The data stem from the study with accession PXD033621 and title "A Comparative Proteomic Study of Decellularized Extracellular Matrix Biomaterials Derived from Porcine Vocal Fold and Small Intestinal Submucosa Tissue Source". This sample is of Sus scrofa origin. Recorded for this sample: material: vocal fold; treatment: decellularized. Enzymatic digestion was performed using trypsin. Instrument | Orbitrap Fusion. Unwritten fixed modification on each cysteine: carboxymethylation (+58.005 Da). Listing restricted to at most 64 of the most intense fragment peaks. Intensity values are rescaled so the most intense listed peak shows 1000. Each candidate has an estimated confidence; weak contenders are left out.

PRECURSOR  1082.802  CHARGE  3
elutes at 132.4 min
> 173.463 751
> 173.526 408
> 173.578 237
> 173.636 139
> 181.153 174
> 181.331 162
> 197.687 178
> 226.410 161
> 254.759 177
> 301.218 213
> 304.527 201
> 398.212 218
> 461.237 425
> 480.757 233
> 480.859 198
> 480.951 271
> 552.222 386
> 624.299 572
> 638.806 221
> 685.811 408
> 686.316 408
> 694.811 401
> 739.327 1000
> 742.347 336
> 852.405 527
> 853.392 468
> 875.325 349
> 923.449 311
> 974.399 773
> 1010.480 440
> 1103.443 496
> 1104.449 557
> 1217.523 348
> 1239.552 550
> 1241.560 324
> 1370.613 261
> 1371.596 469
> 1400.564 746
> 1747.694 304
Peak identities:
  461.24 y4+
  624.30 y5+
  739.33 y6+
  852.41 y7+
  923.45 y8+
  1010.48 y9+
  1239.55 y11+
  1400.56 y12+
  875.33 b7+
  974.40 b8+
  1103.44 b9+
  552.22 b9++
  694.81 b12++
  1370.61 b12-H2O+
  1371.60 b12-NH3+
  685.81 b12-H2O++
  742.35 b13-H2O++
  686.32 b12-H2O++ iso1
  1104.45 b9+ iso1
Best candidate: CHQYDGLVELATICALCNDSALDYNEAK, 90%
Mods: only the fixed ones | Monoisotopic mass: 3245.3839 Da | Share of listed intensity explained: 64% | Backbone bonds with an ion: 12 of 27 | Order taken from the database: C1-L7, L10-T12, I13-L16, N18-D19, N25-K28